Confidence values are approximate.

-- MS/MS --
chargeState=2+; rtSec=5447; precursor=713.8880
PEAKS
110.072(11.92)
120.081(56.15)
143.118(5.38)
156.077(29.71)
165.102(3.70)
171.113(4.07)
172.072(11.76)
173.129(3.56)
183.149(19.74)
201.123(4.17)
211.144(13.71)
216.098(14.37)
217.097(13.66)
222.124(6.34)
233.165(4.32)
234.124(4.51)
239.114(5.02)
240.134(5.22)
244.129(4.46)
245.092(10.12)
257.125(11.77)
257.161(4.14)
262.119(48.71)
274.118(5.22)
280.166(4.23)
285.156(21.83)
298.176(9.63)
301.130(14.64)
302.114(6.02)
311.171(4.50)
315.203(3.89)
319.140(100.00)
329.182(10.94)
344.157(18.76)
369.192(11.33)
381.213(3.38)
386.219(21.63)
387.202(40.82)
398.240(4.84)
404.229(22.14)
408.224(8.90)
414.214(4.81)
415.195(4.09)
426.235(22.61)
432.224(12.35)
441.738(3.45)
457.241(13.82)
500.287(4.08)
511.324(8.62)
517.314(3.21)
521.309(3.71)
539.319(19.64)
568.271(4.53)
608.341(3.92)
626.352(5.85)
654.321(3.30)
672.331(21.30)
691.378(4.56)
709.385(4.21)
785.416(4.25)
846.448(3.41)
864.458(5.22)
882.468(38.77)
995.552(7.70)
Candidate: FNGIIPISQLSTH (high, 99%)
Modified residues: none; Molecular formula: C65H103N17O19; Calculated mass: 1425.7616 Da; Matched intensity: 79%; Taxon: Staphylococcus aureus; Neutral mass: 1425.761 Da; Peptide ends: one end was not made by the enzyme
Explained peaks: 319.14: b3; 120.08: imm F; 262.12: b2; 882.47: y8; 156.08: y1; 426.24: internal PISQ; 404.23: a4; 285.16: internal NGI; 672.33: y6; 183.15: internal IP-CO; 539.32: internal PISQL; 344.16: y3; 301.13: b3-H2O; 216.10: internal SQ; 457.24: y4; 211.14: internal IP; 432.22: b4; 110.07: imm H; 257.13: y2; 172.07: internal NG; 329.18: internal ISQ; 245.09: b2-NH3; 298.18: internal PIS; 995.55: y9; 302.11: b3-NH3; 626.35: internal PISQLS; 143.12: internal GI-CO; 864.46: y8-H2O; 239.11: y2-H2O; 398.24: internal NGII; 414.21: b4-H2O; 568.27: y5-NH3; 234.12: a2; 311.17: internal ISQ-H2O; 785.42: y7; 280.17: internal PIS-H2O; 201.12: internal IS; 415.20: b4-NH3; 171.11: internal GI; 173.13: internal IS-CO; 441.74: y8++; 654.32: y6-H2O

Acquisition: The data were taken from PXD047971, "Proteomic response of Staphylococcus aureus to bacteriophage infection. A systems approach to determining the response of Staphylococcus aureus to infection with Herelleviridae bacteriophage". Taxon: Staphylococcus aureus. Conditions of this sample: strain: SA191REV (sequence type 239); material: cells; medium: LB. The protein sample was treated with trypsin for digestion. Spectra were acquired on Q Exactive HF.